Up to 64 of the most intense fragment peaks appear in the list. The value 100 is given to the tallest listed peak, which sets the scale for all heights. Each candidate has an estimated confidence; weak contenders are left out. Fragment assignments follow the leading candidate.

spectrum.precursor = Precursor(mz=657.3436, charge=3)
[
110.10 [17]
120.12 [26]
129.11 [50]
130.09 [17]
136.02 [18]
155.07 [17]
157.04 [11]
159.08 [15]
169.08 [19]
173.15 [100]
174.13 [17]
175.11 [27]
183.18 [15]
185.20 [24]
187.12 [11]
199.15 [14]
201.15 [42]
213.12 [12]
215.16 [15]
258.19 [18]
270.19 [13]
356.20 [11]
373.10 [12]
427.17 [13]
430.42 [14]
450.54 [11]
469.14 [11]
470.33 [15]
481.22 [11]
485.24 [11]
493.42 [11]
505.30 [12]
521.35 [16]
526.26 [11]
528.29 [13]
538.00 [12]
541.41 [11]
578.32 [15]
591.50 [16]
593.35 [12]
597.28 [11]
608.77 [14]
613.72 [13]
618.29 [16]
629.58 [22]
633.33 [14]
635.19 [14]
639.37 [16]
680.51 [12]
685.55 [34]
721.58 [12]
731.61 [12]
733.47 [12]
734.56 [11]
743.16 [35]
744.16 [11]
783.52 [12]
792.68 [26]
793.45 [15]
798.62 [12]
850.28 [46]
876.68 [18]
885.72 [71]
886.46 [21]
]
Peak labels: [(175.11, "y1 +R"), (430.42, "y3 +VR"), (733.47, "y6 +MGD"), (578.32, "y10^2"), (635.19, "y11^2 +I"), (685.55, "y12^2 +T"), (743.16, "y13^2 +D"), (792.68, "y14^2 +V"), (850.28, "y15^2 +D"), (885.72, "y16^2 +A"), (201.15, "b2 +SL"), (528.29, "y4-17"), (183.18, "b2-18"), (173.15, "a2"), (110.10, "imm. H")]
Peptide: SLADVDTILAHTMGDVRR
Estimated confidence: 99%
Other possibilities: none in contention
Formula: C82H140N26O28S
Bond coverage: 10 of 17
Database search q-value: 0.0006
Protein's organism: Mus musculus
Neutral mass: 1969.009 Da
Order not fixed by the main ion series: S1-L2, L9-T12, M13-D15, V16-R17

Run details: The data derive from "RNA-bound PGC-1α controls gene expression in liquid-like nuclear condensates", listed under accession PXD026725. This sample is of Mus musculus origin. The protein sample was treated with trypsin for digestion. Low-resolution MS/MS; allow 0.5 m/z on fragment masses.